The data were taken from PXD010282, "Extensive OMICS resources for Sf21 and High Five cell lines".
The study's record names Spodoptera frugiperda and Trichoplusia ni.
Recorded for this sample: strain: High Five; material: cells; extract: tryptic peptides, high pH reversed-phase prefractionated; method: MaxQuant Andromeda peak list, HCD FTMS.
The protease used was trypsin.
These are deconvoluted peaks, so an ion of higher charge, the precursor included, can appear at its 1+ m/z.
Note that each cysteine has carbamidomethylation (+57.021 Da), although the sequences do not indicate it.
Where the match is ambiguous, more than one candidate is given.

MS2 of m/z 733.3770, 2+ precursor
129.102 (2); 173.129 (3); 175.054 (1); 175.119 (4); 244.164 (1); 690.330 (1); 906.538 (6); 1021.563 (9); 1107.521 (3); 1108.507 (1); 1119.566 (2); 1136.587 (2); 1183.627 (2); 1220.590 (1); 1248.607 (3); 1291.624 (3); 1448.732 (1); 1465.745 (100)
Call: SLEDDRLFMIAR
How sure: confident, 99%
Formula: C63H104N18O20S
Precursor mass error: -0.0 ppm
Matched intensity: 93%
Cleavages seen: 6 of 11
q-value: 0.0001
Stretches of unproven order: S1-E3, R6-M9
What each peak is:
m/z 175.119: y1
m/z 906.538: y7
m/z 1021.563: y8
m/z 1136.587: y9
m/z 1107.521: b9
m/z 1220.590: b10
m/z 1291.624: b11
m/z 1119.566: y9-NH3
m/z 1248.607: y10-NH3
m/z 173.129: a2
m/z 1465.745: prec